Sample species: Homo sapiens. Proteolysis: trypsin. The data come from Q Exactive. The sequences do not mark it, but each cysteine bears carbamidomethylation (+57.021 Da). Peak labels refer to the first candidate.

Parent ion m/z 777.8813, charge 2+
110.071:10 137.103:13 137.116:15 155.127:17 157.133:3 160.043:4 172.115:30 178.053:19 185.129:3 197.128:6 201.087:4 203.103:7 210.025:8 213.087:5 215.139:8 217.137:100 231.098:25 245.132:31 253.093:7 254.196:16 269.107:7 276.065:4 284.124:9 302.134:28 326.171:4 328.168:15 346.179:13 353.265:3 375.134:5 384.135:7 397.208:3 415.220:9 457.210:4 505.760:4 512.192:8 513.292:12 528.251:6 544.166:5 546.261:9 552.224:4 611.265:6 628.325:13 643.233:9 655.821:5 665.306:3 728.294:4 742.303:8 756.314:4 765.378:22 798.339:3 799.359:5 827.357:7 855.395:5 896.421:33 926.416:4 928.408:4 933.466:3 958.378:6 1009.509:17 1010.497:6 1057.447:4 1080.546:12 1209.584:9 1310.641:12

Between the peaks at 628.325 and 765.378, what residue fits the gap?
The spacing of 137.053 matches histidine (H), whose residue mass is 137.059.

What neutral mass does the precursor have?
The value is 1553.748 Da, the product of (m/z − 1.00728) and 2.

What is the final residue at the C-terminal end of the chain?
K = lysine.

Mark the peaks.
[(155.127, "y(1)"), (254.196, "y(2)"), (353.265, "y(3)"), (513.292, "y(4)"), (628.325, "y(5)"), (765.378, "y(6)"), (896.421, "y(7)"), (1009.509, "y(8)"), (1080.546, "y(9)"), (1209.584, "y(10)"), (1310.641, "y(11)"), (655.821, "y(11)^2+"), (245.132, "b(2)"), (346.179, "b(3)"), (546.261, "b(5)"), (137.116, "y(1)-H2O"), (328.168, "b(3)-H2O"), (457.210, "b(4)-H2O"), (528.251, "b(5)-H2O"), (217.137, "a(2)"), (157.133, "internal AI-CO"), (185.129, "internal AI"), (197.128, "internal LT-H2O"), (201.087, "internal EA"), (203.103, "internal TE-CO"), (213.087, "internal TE-H2O"), (215.139, "internal LT"), (231.098, "internal TE"), (253.093, "internal HD"), (269.107, "internal MH"), (276.065, "internal DC"), (284.124, "internal TEA-H2O"), (302.134, "internal TEA"), (375.134, "internal DCV"), (384.135, "internal MHD"), (415.220, "internal LTEA"), (512.192, "internal HDCV"), (544.166, "internal MHDC"), (110.071, "immonium H")]

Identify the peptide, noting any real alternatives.
MLTEAIMHDCVVK(+8) (confidence 99%)

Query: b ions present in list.
b2, b3 and b5.

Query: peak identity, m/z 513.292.
The ion observed at m/z 513.292 is y(4). It represents the last 4 residues (CVVK), charge 1+.

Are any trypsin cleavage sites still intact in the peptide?
The peptide contains none.